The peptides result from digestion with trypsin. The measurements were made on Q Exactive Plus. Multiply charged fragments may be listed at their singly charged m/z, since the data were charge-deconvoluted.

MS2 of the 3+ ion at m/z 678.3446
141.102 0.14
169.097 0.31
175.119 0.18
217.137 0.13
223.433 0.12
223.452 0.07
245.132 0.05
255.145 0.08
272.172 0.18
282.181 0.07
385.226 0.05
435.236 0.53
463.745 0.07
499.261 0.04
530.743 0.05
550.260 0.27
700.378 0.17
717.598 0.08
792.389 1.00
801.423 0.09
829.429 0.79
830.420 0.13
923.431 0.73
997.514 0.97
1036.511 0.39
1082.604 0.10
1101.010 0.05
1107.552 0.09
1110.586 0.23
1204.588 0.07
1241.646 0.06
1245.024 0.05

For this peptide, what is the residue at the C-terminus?
Residue: arginine (R).

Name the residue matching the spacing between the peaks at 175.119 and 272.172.
Delta = 97.053; match: proline (P) (residue mass 97.053).

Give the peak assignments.
y_6 (792.389); b_9 (997.514); b_7 (829.429); y_7 (923.431); y_3 (435.236); y_8 (1036.511); internal PA (169.097); y_4 (550.260); b_10 (1110.586); y_1 (175.119); y_2 (272.172); b_6 (700.378); internal PA-28 (141.102); internal LM-28 (217.137); a_10 (1082.604); y_9 (1107.552); y_2-17 (255.145); internal PAL (282.181); y_10 (1204.588); b_8^2+ (463.745); b_11 (1241.646); internal LM (245.132); b_9^2+ (499.261)

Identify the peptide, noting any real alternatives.
VMREALEPALMLEDYPR - 0.99

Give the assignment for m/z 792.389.
The peak at m/z 792.389 belongs to y_6, i.e. the last 6 residues (LEDYPR), charge 1+.

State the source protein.
Exosome complex component Rrp41 (ecx1, A0A060HEZ9), residues 101 to 117.

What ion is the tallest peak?
The peak at m/z 792.389 is y_6: the last 6 residues (LEDYPR), charge 1+.